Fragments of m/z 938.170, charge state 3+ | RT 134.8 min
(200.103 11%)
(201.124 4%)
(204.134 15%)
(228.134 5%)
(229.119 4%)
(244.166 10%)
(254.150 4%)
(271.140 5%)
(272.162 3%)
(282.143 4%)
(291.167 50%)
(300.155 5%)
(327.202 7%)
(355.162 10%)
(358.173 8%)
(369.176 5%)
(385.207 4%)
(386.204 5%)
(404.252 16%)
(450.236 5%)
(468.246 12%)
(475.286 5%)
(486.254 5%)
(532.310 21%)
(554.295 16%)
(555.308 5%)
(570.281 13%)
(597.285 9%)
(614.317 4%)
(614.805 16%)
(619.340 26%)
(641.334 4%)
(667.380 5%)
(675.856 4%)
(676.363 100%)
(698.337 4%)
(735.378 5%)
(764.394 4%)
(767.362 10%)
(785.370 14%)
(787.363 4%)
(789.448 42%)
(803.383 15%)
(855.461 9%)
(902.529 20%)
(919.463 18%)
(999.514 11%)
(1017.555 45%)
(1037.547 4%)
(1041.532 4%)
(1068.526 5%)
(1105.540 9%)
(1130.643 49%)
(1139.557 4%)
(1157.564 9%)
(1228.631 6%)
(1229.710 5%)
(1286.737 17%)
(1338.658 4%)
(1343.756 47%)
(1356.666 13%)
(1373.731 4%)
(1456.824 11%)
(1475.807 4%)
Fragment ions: 204.134 (y2 +GK), 291.167 (y3 +S), 404.252 (y4 +I), 475.286 (y5 +A), 532.310 (y6 +G), 619.340 (y7 +S), 676.363 (y8 +G), 789.448 (y9 +I), 902.529 (y10 +L), 1017.555 (y11 +D), 1130.643 (y12 +I), 1229.710 (y13 +V), 1286.737 (y14 +G), 1343.756 (y15 +G), 1456.824 (y16 +L), 300.155 (b3 +EGL), 486.254 (b5 +SV), 803.383 (b8 +ETS), 999.514 (b10 +PV), 1157.564 (b12 +SA), 1356.666 (b14 +AQ), 282.143 (b3-H2O), 369.176 (b4-H2O), 468.246 (b5-H2O), 597.285 (b6-H2O), 698.337 (b7-H2O), 785.370 (b8-H2O), 1068.526 (b11-H2O), 1139.557 (b12-H2O), 1338.658 (b14-H2O), 272.162 (a3), 200.103 (int AQ), 201.124 (int LS), 228.134 (int LGG), 229.119 (int VE), 271.140 (int AAQ), 327.202 (int LGGV), 358.173 (int SAAQ), 385.207 (int TSPV), 554.295 (int PVSAAQ)
Candidate: EGLSVETSPVSAAQLGGVIDLIGSGAISGK
Conf.: confident
Other candidates: none found
PTMs: none | Calculated mass: 2811.4866 Da | Explained intensity: 80% | Backbone bonds with an ion: 20 of 29 | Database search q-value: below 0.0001 | Order not shown by the fragments: E1-L3, S4-V5, E6-S8, P9-V10, S11-A12, A13-Q14, G29-K30

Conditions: The biological source of the sample is Paracoccus denitrificans PD1222. Recorded for this sample: strain: PD1222; material: cells; time: mid-exponential phase; extract: SDS lysate, tryptic peptides (SP3). Digested with trypsin. Spectra from Q Exactive.